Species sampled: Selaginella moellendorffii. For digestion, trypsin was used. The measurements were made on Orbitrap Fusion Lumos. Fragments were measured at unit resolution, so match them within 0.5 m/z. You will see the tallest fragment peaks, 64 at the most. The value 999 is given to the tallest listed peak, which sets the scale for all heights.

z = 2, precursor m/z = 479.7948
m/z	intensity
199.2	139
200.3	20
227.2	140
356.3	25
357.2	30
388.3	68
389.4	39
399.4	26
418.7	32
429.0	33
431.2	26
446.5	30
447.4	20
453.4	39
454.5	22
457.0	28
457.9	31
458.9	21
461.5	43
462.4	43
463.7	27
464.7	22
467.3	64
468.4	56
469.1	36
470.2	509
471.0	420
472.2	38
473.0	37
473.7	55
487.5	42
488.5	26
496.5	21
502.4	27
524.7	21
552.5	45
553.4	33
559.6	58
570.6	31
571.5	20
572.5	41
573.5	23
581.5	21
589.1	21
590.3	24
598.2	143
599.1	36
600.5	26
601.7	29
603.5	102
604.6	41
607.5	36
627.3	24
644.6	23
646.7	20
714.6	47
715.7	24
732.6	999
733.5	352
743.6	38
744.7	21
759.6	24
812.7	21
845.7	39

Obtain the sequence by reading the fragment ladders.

The precursor has m/z 479.7948 and charge 2+, which gives a neutral mass of 957.575 Da.

y ions read from the C-terminal end; the starting point is water plus a proton (19.018):
y ion 502.4: +483.4 = an unread stretch
y ion 603.5: +101.1 = T
y ion 732.6: +129.1 = E
y ion 845.7: +113.1 = L/I
Delta mass, final y ion to intact peptide (MH+): 112.9 = L/I

b ladder, read from the N-terminal end, beginning with a proton (1.007):
b2 227.2: +226.2 = a gap (could be E + P, or L/I + L/I, in either order)
b3 356.3: +129.1 = E
b5 570.6: +214.3 = a gap (could be D + V, or L/I + T, in either order)
b7 812.7: +242.1 = a gap (could be E + L/I, or K/Q + N, in either order)
Last b -> MH+ - H2O (whole peptide): 127.9 = K/Q

Joining the ladders at b 570.6 and y 502.4: 113.4 = L/I

Partial sequence: LLETL{242.1}(K/Q). I and L are not distinguished.

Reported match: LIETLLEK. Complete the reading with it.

- LE: calculated 242.127, observed 242.1
Calculated mass 957.575 Da; observed 957.575 Da.

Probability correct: 99%
Fragment assignments: 199.2 a2, 227.2 b2, 356.3 b3, 502.4 y4, 552.5 b5-H2O, 570.6 b5, 603.5 y5, 604.6 y5 13C, 714.6 y6-H2O, 715.7 y6-H2O 13C, 732.6 y6, 733.5 y6 13C, 812.7 b7, 845.7 y7